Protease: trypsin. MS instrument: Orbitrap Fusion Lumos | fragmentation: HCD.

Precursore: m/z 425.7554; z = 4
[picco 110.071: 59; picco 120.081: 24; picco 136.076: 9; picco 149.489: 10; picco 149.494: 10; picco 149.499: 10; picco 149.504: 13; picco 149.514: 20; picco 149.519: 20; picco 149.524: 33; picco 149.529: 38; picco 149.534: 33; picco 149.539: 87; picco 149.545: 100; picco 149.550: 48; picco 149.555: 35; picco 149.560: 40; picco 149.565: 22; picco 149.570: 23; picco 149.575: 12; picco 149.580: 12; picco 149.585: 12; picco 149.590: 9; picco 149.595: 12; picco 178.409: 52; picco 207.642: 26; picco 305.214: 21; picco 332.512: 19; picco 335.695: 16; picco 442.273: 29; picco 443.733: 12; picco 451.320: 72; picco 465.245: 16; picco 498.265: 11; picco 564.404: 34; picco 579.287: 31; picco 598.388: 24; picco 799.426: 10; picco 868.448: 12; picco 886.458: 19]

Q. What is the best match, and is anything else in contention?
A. [TMTpro]-HLDESHLLK[TMTpro], probability 0.99

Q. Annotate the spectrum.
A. 110.071 is immonium H; 305.214 is whole tag; 335.695 is b3++; 442.273 is b1; 443.733 is b5++; 451.320 is y1; 564.404 is y2; 799.426 is b4; 868.448 is b5-H2O; 886.458 is b5

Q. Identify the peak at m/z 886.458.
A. Assignment for m/z 886.458: b5, i.e. the first 5 residues (HLDES), charge 1+.

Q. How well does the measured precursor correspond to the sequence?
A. theoretical_mz=425.7551; error=+0.6 ppm.

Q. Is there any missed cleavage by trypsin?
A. There are none.

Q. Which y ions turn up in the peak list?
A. y1 and y2.